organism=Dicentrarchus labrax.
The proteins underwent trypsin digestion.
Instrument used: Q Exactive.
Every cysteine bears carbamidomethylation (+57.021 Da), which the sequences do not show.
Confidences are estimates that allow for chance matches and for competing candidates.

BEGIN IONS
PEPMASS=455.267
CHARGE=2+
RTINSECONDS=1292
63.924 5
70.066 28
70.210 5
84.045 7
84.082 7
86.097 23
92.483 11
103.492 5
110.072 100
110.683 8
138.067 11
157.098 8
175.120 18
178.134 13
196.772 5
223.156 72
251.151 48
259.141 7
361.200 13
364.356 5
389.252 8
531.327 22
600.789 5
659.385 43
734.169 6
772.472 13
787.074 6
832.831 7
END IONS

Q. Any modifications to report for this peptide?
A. No.

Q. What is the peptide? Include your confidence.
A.
1. HLQAAITR, probability 99%

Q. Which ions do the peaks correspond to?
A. 84.05: imm(Q-17) | 86.10: imm(L/I) | 110.07: imm(H) | 175.12: y1 | 223.16: a2 | 251.15: b2 | 259.14: y2-17 | 361.20: b3-18 | 389.25: y3 | 531.33: y5 | 659.39: y6 | 772.47: y7